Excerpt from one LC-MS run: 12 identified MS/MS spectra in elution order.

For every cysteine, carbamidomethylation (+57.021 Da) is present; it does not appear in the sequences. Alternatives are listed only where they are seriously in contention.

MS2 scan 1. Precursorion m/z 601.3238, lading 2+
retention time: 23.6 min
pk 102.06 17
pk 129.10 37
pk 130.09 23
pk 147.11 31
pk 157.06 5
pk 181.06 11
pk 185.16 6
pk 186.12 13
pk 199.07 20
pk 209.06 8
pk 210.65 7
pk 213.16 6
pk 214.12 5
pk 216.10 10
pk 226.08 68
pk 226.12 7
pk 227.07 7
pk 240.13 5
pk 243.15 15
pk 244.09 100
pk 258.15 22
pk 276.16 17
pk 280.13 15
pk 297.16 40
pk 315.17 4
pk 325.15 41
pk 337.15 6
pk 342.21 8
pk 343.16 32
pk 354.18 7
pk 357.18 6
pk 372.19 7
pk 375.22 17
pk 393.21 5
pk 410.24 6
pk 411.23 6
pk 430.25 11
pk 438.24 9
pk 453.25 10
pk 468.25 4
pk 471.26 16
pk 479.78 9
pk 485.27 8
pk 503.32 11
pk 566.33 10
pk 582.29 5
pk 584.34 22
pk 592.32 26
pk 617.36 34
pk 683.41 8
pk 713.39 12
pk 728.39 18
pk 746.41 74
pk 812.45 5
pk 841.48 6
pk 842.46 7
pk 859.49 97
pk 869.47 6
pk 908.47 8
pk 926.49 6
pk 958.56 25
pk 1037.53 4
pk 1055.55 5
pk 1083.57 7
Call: ENVLENKVEK
Est. probability: 0.99
Formula: C51H88N14O19
Share of listed intensity explained: 78%
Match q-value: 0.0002
Matched peaks:
147.11 y1 +K
276.16 y2 +E
375.22 y3 +V
503.32 y4 +K
617.36 y5 +N
746.41 y6 +E
859.49 y7 +L
430.25 y7++
958.56 y8 +V
479.78 y8++
244.09 b2 +EN
343.16 b3 +V
926.49 b8
1055.55 b9 +E
129.10 y1-H2O
130.09 y1-NH3
258.15 y2-H2O
728.39 y6-H2O
841.48 y7-H2O
842.46 y7-NH3
226.08 b2-H2O
227.07 b2-NH3
325.15 b3-H2O
438.24 b4-H2O
1037.53 b9-H2O
102.06 a1
216.10 a2
315.17 a3
592.32 parent-H2O++
185.16 int(VL-CO)
186.12 int(NV-CO)
213.16 int(VL)
214.12 int(NV)
243.15 int(NK)
342.21 int(NKV)
354.18 int(ENK-H2O)
357.18 int(LEN)
372.19 int(ENK)
471.26 int(ENKV)

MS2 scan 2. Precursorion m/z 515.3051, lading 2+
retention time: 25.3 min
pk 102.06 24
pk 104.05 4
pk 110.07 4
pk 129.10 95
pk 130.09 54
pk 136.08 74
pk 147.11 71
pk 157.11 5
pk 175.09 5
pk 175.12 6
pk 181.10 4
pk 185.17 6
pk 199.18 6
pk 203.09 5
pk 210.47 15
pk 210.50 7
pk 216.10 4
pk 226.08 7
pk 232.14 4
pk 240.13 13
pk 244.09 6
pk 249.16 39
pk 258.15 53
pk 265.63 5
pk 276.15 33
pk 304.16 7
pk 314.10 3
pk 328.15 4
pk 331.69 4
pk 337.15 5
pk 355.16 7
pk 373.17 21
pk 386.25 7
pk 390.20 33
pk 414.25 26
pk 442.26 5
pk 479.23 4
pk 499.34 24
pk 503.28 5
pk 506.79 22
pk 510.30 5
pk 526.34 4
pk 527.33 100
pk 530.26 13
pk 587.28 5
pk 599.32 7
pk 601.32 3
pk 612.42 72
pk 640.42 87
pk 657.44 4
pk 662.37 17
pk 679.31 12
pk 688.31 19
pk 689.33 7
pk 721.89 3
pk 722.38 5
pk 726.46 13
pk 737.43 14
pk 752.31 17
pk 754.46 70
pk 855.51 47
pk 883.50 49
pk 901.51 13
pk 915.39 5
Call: RSGILINEK
Est. probability: 0.99
Formula: C44H80N14O14
Share of listed intensity explained: 71%
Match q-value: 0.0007
Matched peaks:
147.11 y1 +K
276.15 y2 +E
390.20 y3 +N
503.28 y4 +I
414.25 b4
527.33 b5 +L
640.42 b6 +I
754.46 b7 +N
883.50 b8 +E
129.10 y1-H2O
130.09 y1-NH3
258.15 y2-H2O
373.17 y3-NH3
510.30 b5-NH3
737.43 b7-NH3
386.25 a4
499.34 a5
612.42 a6
726.46 a7
855.51 a8
506.79 parent-NH3++
216.10 int(NE-CO)
226.08 int(NE-H2O)
244.09 int(NE)
102.06 E immonium

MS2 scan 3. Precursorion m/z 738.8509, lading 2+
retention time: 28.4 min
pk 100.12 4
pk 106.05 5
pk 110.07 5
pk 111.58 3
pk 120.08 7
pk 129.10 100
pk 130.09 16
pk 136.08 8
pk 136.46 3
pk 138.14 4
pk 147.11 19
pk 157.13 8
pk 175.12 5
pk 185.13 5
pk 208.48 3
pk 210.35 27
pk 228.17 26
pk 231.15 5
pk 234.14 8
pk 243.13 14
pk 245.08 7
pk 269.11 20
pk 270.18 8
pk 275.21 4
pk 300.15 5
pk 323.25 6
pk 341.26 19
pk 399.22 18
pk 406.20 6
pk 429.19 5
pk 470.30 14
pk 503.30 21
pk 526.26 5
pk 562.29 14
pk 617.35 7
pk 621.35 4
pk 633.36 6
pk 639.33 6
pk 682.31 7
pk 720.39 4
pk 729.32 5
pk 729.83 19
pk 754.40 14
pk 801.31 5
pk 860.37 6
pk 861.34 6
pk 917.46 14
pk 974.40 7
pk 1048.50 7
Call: IADEMYHNPMKK
Est. probability: 0.99
Formula: C64H101N17O19S2
Share of listed intensity explained: 51%
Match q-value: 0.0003
Matched peaks:
147.11 y1 +K
275.21 y2 +K
503.30 y4 +PM
617.35 y5 +N
754.40 y6 +H
917.46 y7 +Y
1048.50 y8 +M
682.31 y11++ +ADE
185.13 b2 +IA
300.15 b3 +D
429.19 b4 +E
860.37 b7 +MYH
974.40 b8 +N
129.10 y1-H2O
130.09 y1-NH3
157.13 a2
729.83 parent-H2O++
110.07 H immonium
136.08 Y immonium

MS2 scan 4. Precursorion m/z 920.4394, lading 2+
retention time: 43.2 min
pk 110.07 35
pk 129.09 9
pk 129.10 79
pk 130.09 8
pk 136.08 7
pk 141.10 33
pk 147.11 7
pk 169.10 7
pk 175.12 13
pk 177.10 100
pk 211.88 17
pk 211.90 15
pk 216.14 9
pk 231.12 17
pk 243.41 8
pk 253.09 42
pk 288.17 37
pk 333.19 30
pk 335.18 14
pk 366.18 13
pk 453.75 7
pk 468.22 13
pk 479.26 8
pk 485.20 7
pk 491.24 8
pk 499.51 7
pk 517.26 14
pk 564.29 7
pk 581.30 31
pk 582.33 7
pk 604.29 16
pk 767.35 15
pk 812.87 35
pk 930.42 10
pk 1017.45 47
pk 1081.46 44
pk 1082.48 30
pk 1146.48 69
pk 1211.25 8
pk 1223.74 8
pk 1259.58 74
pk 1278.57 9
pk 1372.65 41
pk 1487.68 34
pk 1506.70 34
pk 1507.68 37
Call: SKHDIIESYYSPNMR
Est. probability: 0.99
Formula: C80H122N22O26S
Share of listed intensity explained: 48%
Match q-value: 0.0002
Matched peaks:
175.12 y1 +R
517.26 y4 +PNM
604.29 y5 +S
767.35 y6 +Y
930.42 y7 +Y
1017.45 y8 +S
1146.48 y9 +E
1259.58 y10 +I
1372.65 y11 +I
1487.68 y12 +D
812.87 y13++ +H
216.14 b2 +SK
468.22 b4 +HD
581.30 b5 +I
335.18 b3-H2O
253.09 int(HD)
366.18 int(HDI)
479.26 int(HDII)
110.07 H immonium
136.08 Y immonium

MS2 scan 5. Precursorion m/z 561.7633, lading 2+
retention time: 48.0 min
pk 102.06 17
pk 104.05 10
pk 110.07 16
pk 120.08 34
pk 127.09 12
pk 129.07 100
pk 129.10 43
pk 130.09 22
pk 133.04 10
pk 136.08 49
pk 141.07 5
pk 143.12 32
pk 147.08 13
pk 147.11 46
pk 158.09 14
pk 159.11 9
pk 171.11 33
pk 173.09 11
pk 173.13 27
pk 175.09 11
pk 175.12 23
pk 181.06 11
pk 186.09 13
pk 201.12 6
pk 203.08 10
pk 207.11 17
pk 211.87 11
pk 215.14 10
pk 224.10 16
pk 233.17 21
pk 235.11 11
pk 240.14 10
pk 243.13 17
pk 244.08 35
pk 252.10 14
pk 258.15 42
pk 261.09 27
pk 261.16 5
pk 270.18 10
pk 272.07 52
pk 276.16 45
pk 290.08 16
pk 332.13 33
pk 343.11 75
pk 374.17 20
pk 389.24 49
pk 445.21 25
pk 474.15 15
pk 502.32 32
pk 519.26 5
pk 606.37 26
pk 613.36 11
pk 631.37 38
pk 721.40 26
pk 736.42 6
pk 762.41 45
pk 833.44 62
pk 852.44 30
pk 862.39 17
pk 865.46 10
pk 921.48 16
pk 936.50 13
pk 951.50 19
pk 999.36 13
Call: ECAMEIIEK
Est. probability: 0.99
Formula: C46H79N11O17S2
Share of listed intensity explained: 46%
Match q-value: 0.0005
Matched peaks:
147.11 y1 +K
276.16 y2 +E
389.24 y3 +I
502.32 y4 +I
631.37 y5 +E
762.41 y6 +M
833.44 y7 +A
290.08 b2 +EC
129.10 y1-H2O
130.09 y1-NH3
258.15 y2-H2O
613.36 y5-H2O
272.07 b2-H2O
343.11 b3-H2O
474.15 b4-H2O
102.06 a1
332.13 int(AME)
374.17 int(MEI)
445.21 int(AMEI)
104.05 M immonium
133.04 C(cam) immonium

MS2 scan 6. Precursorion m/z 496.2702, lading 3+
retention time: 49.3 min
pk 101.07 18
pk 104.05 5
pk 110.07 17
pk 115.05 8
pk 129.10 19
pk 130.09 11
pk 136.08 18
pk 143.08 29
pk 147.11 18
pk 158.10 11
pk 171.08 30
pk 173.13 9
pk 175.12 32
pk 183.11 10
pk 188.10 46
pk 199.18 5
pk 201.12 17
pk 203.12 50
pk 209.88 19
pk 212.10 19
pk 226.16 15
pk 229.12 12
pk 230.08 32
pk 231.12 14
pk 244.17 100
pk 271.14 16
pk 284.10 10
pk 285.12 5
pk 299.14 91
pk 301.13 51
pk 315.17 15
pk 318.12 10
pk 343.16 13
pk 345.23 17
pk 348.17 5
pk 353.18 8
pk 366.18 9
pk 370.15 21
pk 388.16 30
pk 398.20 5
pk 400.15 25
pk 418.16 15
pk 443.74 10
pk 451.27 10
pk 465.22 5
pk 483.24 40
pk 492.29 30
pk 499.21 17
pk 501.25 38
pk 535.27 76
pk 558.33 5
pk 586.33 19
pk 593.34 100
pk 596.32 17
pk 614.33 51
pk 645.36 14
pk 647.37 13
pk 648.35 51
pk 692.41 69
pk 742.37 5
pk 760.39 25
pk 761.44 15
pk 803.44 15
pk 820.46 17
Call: YHSLIIDSNTVPK
Est. probability: 0.99
Formula: C67H107N17O21
Share of listed intensity explained: 36%
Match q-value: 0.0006
Matched peaks:
147.11 y1 +K
244.17 y2 +P
558.33 y5 +NTV
645.36 y6 +S
760.39 y7 +D
301.13 b2 +YH
388.16 b3 +S
501.25 b4 +L
614.33 b5 +I
129.10 y1-H2O
130.09 y1-NH3
226.16 y2-H2O
742.37 y7-H2O
370.15 b3-H2O
483.24 b4-H2O
596.32 b5-H2O
586.33 a5
315.17 int(NTV)
418.16 int(DSNT)
451.27 int(HSLI)
110.07 H immonium
136.08 Y immonium

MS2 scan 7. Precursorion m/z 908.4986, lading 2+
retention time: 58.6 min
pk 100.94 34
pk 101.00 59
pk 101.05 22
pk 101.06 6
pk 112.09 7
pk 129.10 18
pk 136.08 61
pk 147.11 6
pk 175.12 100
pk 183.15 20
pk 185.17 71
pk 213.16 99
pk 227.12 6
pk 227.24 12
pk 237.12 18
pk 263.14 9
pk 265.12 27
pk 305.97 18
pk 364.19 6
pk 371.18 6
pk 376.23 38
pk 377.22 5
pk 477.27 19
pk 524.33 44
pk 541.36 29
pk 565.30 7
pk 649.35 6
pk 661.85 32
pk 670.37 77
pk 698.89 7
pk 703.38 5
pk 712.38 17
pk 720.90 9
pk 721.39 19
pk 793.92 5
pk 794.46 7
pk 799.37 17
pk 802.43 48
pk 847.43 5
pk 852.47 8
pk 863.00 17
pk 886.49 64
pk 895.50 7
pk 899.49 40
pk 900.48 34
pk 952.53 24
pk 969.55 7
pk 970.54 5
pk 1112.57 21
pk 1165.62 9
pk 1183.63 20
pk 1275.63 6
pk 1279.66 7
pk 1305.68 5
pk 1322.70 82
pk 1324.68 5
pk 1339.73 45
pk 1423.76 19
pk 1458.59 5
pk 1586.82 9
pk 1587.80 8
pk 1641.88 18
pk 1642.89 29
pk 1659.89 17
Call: IVYTPLCGTGNVPIRR
Est. probability: 0.90
Formula: C80H134N24O22S
Share of listed intensity explained: 69%
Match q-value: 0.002
Matched peaks:
175.12 y1 +R
541.36 y4 +PIR
969.55 y9
565.30 y10++ +C
1339.73 y12 +PL
670.37 y12++
720.90 y13++ +T
802.43 y14++ +Y
213.16 b2 +IV
376.23 b3 +Y
477.27 b4 +T
1275.63 b12
1641.88 b15 +PIR
524.33 y4-NH3
794.46 y7-NH3
952.53 y9-NH3
1112.57 y10-NH3
1322.70 y12-NH3
661.85 y12-NH3++
1423.76 y13-NH3
712.38 y13-NH3++
1586.82 y14-NH3
793.92 y14-NH3++
185.17 a2
899.49 parent-H2O++
237.12 int(YT-CO)
263.14 int(VY)
265.12 int(YT)
364.19 int(VYT)
371.18 int(PLC)
112.09 R-NH3 immonium
136.08 Y immonium
1642.89 b15 13C

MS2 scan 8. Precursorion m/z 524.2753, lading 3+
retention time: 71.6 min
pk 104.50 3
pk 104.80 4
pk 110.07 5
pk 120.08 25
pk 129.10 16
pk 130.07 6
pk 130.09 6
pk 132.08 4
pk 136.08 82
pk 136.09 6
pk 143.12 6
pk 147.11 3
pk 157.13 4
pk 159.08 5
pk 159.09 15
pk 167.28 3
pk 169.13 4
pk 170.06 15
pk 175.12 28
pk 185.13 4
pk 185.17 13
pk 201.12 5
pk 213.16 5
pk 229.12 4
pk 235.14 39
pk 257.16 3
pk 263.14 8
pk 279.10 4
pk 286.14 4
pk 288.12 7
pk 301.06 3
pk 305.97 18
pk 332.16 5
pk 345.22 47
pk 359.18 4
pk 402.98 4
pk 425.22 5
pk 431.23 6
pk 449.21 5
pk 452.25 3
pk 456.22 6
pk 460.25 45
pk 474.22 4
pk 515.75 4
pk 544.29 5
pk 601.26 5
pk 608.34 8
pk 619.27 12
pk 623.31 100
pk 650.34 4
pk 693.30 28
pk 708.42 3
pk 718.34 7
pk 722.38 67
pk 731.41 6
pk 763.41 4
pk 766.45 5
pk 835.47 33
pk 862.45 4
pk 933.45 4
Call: YVADTSVIVYDAVR
Est. probability: 0.99
Formula: C71H111N17O23
Share of listed intensity explained: 64%
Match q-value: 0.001
Matched peaks:
175.12 y1 +R
345.22 y3 +AV
460.25 y4 +D
623.31 y5 +Y
722.38 y6 +V
835.47 y7 +I
263.14 b2 +YV
449.21 b4 +AD
257.16 y2-NH3
619.27 b6-H2O
718.34 b7-H2O
235.14 a2
185.17 int(VI-CO)
213.16 int(VI)
279.10 int(YD)
286.14 int(VAD)
288.12 int(ADT)
136.08 Y immonium

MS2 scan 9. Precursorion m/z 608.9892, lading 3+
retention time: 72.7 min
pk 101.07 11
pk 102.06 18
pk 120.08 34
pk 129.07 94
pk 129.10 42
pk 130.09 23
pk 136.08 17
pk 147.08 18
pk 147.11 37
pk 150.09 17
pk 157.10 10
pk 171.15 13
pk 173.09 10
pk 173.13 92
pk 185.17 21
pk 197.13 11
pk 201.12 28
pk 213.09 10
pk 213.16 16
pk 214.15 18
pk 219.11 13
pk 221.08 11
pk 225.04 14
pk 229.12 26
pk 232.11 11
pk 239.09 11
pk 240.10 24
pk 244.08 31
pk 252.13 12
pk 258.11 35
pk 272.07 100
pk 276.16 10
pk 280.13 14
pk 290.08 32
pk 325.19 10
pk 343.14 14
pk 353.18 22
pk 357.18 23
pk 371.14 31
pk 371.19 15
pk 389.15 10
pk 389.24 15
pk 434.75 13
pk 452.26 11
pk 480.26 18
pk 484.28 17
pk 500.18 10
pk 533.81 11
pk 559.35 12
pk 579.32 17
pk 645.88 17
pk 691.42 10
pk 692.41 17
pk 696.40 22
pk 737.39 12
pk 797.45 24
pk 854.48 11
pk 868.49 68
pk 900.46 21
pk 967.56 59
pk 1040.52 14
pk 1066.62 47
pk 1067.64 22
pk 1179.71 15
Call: ECVEQIVVATHAVLEK
Est. probability: 0.99
Formula: C79H133N21O26S
Share of listed intensity explained: 47%
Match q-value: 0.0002
Matched peaks:
147.11 y1 +K
276.16 y2 +E
389.24 y3 +L
559.35 y5 +AV
696.40 y6 +H
797.45 y7 +T
868.49 y8 +A
434.75 y8++
967.56 y9 +V
484.28 y9++
1066.62 y10 +V
533.81 y10++
1179.71 y11 +I
290.08 b2 +EC
389.15 b3 +V
129.10 y1-H2O
130.09 y1-NH3
645.88 y12-NH3++
272.07 b2-H2O
371.14 b3-H2O
500.18 b4-H2O
102.06 a1
353.18 int(EQI-H2O)
357.18 int(VEQ)
371.19 int(EQI)
101.07 Q immonium

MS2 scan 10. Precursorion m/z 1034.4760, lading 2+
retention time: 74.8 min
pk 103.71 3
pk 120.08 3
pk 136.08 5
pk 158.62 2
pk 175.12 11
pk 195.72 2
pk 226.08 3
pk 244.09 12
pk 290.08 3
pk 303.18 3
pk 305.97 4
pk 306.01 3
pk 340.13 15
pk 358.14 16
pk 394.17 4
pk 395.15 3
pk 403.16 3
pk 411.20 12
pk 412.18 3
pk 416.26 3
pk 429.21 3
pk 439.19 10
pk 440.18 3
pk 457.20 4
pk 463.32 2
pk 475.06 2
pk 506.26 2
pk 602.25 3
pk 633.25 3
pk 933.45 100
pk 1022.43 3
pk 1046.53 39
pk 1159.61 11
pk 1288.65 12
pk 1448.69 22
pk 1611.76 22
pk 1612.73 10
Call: ENNVYCEILPCTASIER
Est. probability: 0.99
Formula: C86H138N24O31S2
Share of listed intensity explained: 82%
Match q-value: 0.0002
Matched peaks:
175.12 y1 +R
933.45 y8
1046.53 y9 +L
1159.61 y10 +I
1288.65 y11 +E
1448.69 y12 +C
1611.76 y13 +Y
244.09 b2 +EN
358.14 b3 +N
457.20 b4 +V
1022.43 b8
226.08 b2-H2O
340.13 b3-H2O
439.19 b4-H2O
440.18 b4-NH3
602.25 b5-H2O
429.21 a4
290.08 int(CE)
403.16 int(CEI)
136.08 Y immonium

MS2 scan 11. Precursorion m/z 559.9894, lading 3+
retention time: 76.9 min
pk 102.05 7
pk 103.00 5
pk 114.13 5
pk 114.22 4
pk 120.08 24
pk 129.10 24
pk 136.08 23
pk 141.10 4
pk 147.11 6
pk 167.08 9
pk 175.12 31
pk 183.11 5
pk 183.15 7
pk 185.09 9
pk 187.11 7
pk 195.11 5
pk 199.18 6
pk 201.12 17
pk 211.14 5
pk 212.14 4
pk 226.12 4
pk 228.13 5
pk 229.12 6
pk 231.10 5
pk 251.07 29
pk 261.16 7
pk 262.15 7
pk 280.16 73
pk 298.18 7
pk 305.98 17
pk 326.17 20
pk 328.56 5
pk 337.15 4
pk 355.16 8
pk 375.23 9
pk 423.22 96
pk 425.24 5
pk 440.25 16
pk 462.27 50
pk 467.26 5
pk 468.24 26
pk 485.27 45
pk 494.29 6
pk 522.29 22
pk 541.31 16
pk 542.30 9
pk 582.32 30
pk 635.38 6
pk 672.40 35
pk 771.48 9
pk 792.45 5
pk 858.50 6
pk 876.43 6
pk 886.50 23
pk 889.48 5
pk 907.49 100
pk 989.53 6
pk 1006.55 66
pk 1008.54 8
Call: KDIQPPIDVLPSLSR
Est. probability: 0.99
Formula: C75H128N20O23
Share of listed intensity explained: 76%
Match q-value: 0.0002
Matched peaks:
175.12 y1 +R
262.15 y2 +S
375.23 y3 +L
462.27 y4 +S
280.16 y5++ +P
672.40 y6 +L
771.48 y7 +V
886.50 y8 +D
485.27 b4
582.32 b5 +P
792.45 b7 +PI
907.49 b8 +D
1006.55 b9 +V
541.31 y5-H2O
542.30 y5-NH3
226.12 b2-H2O
467.26 b4-H2O
468.24 b4-NH3
889.48 b8-H2O
989.53 b9-NH3
167.08 int(PS-H2O)
183.11 int(SL-H2O)
183.15 int(PI-CO)
185.09 int(PS)
195.11 int(PP)
201.12 int(SL)
211.14 int(PI)
229.12 int(DI)
298.18 int(LPS)
326.17 int(PID)
423.22 int(PPID)
425.24 int(PIDV)
522.29 int(PPIDV)
635.38 int(PPIDVL)

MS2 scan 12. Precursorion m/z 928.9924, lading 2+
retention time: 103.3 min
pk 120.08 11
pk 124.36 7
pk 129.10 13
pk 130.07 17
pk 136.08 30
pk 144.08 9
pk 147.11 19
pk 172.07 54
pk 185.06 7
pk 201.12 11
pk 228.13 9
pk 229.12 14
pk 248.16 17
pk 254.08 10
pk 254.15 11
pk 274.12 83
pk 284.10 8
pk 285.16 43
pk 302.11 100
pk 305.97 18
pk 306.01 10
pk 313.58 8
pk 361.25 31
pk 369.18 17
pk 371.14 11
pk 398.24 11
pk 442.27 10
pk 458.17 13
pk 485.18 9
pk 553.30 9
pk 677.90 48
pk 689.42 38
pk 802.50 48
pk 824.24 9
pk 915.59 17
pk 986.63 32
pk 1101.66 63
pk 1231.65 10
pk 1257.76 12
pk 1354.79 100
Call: DWSNPGVDAIINTILTK
Est. probability: 0.99
Formula: C83H133N21O27
Share of listed intensity explained: 70%
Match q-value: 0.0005
Matched peaks:
147.11 y1 +K
248.16 y2 +T
361.25 y3 +L
689.42 y6 +NTI
802.50 y7 +I
915.59 y8 +I
986.63 y9 +A
1101.66 y10 +D
1257.76 y12 +GV
1354.79 y13 +P
677.90 y13++
302.11 b2 +DW
129.10 y1-H2O
284.10 b2-H2O
371.14 b3-H2O
485.18 b4-H2O
274.12 a2
228.13 int(IN)
254.15 int(PGV)
369.18 int(PGVD)
442.27 int(IINT)
553.30 int(PGVDAI)

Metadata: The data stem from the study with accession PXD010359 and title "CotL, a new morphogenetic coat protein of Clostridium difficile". The sample derives from Clostridioides difficile 630. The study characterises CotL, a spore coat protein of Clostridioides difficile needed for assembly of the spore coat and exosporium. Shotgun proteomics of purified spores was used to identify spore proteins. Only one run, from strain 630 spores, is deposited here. Sample conditions: strain: 630; material: spores; extract: total spore proteins, urea 8 M. Peptides were produced with trypsin as the protease. The measurements used Q Exactive HF as the mass spectrometer and HCD for fragmentation.